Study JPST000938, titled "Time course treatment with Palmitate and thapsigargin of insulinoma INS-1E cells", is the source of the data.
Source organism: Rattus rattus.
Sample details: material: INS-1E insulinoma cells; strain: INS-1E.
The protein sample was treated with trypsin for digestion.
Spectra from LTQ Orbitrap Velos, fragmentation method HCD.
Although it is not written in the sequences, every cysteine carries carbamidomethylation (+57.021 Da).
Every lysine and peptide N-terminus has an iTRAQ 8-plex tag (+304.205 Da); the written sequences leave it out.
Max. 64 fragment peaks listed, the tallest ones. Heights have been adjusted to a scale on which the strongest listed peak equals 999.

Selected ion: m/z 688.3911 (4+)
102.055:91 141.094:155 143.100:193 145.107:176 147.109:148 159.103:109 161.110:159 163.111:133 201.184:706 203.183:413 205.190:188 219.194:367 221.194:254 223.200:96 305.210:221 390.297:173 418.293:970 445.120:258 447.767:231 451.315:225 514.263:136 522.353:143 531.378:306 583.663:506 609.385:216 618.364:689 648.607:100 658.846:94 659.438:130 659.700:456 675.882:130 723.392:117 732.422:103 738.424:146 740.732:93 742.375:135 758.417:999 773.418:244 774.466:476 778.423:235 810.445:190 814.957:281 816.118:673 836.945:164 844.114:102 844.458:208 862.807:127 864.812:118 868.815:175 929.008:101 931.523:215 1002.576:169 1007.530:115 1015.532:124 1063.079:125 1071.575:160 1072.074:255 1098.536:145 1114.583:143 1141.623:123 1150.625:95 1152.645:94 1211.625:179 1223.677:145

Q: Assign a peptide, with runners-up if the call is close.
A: ILQDIDRELDLVERESAK
Confidence in the match: confident, 99%

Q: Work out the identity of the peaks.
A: 102.055 [Imm-E] | 305.210 [tag ion] | 390.297 [a1] | 418.293 [b1] | 447.767 [y5++] | 451.315 [y1] | 514.263 [internal IDRE] | 522.353 [y2] | 531.378 [b2] | 583.663 [y12+++] | 609.385 [y3] | 618.364 [y8++] | 659.438 [b3] | 659.700 [y14+++] | 675.882 [y9++] | 732.422 [y10++] | 738.424 [y4] | 740.732 [y16+++] | 758.417 [b10++] | 774.466 [b4] | 778.423 [y17+++] | 814.957 [b11++] | 929.008 [b13++] | 1002.576 [b6] | 1063.079 [b15-NH3++] | 1071.575 [b15++] | 1072.074 [b15++ isotope] | 1150.625 [b17++]

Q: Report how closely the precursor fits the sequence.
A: The error is -3.0 ppm, given a calculated m/z of 688.3932.